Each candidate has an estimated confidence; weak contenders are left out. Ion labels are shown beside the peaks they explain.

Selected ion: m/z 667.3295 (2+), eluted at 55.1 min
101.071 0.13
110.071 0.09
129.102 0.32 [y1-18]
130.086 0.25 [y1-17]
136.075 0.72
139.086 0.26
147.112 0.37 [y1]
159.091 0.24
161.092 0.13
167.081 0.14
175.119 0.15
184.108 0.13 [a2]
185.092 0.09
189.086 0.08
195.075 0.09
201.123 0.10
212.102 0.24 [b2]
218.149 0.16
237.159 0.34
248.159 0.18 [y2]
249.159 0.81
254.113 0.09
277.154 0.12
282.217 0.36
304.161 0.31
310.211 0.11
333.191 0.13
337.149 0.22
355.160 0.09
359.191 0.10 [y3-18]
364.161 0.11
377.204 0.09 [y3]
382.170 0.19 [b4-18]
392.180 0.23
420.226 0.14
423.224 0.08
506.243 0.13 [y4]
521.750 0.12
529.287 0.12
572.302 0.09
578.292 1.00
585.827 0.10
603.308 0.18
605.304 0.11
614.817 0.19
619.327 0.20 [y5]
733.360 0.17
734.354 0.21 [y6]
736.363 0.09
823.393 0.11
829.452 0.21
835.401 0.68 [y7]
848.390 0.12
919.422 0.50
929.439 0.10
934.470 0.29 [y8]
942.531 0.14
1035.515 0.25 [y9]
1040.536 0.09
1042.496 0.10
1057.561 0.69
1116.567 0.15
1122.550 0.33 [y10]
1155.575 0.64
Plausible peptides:
1. [+57.0215]-GPSTVTDLEETK, 0.65
2. other, 0.35
Precursor neutral mass: 1332.644 Da

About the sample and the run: Sample from Mus musculus. The sample: genotype: wild type. Protein cleavage by trypsin. Run on Q Exactive Plus, fragmented with HCD.